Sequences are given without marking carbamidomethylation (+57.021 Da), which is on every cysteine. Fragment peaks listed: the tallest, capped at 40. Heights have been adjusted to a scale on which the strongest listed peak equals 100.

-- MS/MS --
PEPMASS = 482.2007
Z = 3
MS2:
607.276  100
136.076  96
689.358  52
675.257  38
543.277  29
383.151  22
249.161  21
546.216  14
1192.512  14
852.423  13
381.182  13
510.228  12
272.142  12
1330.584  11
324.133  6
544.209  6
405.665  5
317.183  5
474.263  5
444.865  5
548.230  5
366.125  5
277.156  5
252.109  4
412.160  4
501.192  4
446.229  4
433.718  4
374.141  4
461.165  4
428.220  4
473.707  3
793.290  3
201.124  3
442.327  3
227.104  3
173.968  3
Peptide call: MNHYEYPEM(ox)SK [almost certain]
Theoretical neutral mass: 1443.5799 Da
Precursor error: +0.3 ppm
Share of listed intensity explained: 64%
Backbone bonds with an ion: 6 of 10
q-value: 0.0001
Residues whose order the peaks leave open: M1-H3, M9-K11
Ion assignments:
y3 381.182
y4 510.228
y5 607.276
b3 383.151
b4 546.216
b5 675.257
y3-CH4SO 317.183
y4-CH4SO 446.229
y5-CH4SO 543.277
b3-NH3 366.125
PE internal 227.104
NH internal 252.109
PEM(ox) internal 374.141
imm Y 136.076

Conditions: The study's record names Spodoptera frugiperda and Trichoplusia ni. Peptides were produced with trypsin as the protease. Fragments with a clear isotope pattern were recalculated as singly charged ions.